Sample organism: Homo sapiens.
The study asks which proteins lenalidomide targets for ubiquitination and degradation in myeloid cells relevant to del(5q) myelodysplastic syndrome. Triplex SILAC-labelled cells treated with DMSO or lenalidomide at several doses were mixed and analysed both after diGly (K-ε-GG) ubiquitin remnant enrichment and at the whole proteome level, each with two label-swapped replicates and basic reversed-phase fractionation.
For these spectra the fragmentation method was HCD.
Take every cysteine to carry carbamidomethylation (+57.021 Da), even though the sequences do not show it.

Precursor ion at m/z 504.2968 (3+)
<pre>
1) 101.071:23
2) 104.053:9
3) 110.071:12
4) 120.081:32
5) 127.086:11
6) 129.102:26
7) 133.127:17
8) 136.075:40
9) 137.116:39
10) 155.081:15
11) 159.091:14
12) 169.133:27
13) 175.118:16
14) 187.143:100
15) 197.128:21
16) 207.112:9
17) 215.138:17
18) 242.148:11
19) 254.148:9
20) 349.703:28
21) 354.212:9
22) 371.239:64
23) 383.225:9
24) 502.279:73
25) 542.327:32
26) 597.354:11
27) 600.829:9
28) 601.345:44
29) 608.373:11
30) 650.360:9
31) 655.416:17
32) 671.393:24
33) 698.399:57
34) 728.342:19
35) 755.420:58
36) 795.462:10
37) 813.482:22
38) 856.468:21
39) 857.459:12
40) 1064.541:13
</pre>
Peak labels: 175.118 -> y1, 371.239 -> y3, 502.279 -> y4, 601.345 -> y5, 698.399 -> y6, 349.703 -> y6^2+, 755.420 -> y7, 856.468 -> y8, 542.327 -> b5, 655.416 -> b6, 813.482 -> b8, 354.212 -> y3-NH3, 795.462 -> b8-H2O, 127.086 -> int(GP-CO), 155.081 -> int(GP), 169.133 -> int(PV-CO), 187.143 -> int(LT-CO), 197.128 -> int(PV), 215.138 -> int(LT), 242.148 -> int(QL), 254.148 -> int(GPV), 101.071 -> imm. Q, 104.053 -> imm. M
First choice: KLATQLTGPVMPVR
Assignment confidence: almost certain
Mass error: -1.0 ppm
From protein: Large ribosomal subunit protein eL13 (RPL13, P26373)
Position in protein: 145-158
Protein's organism: Homo sapiens
Stretches of unproven order: K1-Q5, P12-V13